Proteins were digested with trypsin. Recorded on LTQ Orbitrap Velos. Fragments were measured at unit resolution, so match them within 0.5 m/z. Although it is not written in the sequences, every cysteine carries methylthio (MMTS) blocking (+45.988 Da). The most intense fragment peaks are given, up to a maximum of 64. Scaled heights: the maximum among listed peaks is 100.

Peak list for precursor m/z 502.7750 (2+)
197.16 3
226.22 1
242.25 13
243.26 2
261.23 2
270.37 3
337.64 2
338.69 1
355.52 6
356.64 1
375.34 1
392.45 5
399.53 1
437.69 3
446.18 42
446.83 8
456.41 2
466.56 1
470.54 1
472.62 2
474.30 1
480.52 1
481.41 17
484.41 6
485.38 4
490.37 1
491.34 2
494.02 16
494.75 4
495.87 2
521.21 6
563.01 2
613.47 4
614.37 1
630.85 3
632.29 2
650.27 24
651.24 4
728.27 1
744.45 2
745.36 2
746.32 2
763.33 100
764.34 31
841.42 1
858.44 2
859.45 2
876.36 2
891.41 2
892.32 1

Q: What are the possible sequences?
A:
1. IKIEEMNK (prob. 99%)

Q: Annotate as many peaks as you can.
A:
ion	m/z
b(2)	242.25
b(3)	355.52
b(3) isotope	356.64
y(3)	392.45
y(7)^2	446.18
b(4)	484.41
prec-H2O^2	494.02
y(4)	521.21
b(5)	613.47
b(5) isotope	614.37
y(5)-H2O	632.29
y(5)	650.27
y(5) isotope	651.24
b(6)	744.45
y(6)	763.33
y(6) isotope	764.34
b(7)	858.44
y(7)	891.41
y(7) isotope	892.32